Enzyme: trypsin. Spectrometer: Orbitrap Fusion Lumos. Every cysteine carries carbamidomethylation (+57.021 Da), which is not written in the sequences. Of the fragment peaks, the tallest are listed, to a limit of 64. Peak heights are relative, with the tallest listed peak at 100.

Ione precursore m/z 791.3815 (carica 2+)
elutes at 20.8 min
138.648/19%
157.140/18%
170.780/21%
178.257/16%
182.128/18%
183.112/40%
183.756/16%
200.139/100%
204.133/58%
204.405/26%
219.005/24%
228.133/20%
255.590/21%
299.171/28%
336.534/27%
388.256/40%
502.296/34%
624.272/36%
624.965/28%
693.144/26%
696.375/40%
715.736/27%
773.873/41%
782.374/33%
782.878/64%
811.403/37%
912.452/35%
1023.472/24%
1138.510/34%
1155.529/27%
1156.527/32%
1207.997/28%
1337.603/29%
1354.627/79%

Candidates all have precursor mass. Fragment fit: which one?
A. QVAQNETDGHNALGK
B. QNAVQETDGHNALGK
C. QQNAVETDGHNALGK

Option A: QVAQNETDGHNALGK. Matched b and y ions by option: 10 for A, 6 for B and 6 for C.

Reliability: 99%
What each peak is:
204.133  y2
388.256  y4
502.296  y5
696.375  y7
811.403  y8
912.452  y9
1155.529  y11
1354.627  y13
228.133  b2
299.171  b3
1023.472  y10-H2O
1138.510  y11-NH3
1337.603  y13-NH3
624.272  b12-H2O++
200.139  a2
782.374  precursor-H2O++
782.878  precursor-NH3++
1156.527  y11 iso1